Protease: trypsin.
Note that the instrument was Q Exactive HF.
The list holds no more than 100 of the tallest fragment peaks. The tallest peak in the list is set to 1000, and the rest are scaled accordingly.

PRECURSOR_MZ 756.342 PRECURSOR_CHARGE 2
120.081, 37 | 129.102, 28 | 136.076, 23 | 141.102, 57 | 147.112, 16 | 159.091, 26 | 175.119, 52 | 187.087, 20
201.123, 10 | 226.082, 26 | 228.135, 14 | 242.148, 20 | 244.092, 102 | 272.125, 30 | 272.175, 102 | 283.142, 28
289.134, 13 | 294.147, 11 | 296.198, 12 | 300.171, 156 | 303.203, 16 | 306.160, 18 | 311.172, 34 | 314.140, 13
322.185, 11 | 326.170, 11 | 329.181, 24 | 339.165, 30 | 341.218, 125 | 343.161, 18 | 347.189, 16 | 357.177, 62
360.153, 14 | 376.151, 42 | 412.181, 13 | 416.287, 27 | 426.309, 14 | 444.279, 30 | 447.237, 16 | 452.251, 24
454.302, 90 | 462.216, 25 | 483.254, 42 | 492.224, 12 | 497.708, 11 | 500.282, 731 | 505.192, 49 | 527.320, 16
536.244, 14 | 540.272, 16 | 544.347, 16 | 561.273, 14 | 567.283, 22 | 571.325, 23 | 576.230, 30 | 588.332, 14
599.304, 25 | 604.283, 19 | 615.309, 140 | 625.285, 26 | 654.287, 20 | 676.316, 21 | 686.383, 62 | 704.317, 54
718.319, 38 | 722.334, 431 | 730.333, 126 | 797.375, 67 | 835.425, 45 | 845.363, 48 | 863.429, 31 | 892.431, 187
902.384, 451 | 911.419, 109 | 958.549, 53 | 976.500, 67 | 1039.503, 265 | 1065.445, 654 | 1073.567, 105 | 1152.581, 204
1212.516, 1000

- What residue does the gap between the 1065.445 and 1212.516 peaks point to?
  The difference is 147.071, which corresponds to phenylalanine (F), residue mass 147.068.

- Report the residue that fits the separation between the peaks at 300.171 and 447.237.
  Spacing 147.066 -> phenylalanine (F), residue mass 147.068.

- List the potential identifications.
  * IWFYGDDDPLDR, high, 99%

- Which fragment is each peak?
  {"1212.516": "y(10)", "500.282": "y(4)", "1065.445": "y(9)", "902.384": "y(8)", "300.171": "b(2)", "615.309": "y(5)", "730.333": "y(6)", "272.175": "a(2)", "175.119": "y(1)", "845.363": "y(7)", "483.254": "y(4)-NH3", "120.081": "Imm-F", "159.091": "Imm-W", "136.076": "Imm-Y", "447.237": "b(3)", "326.170": "internal DPL"}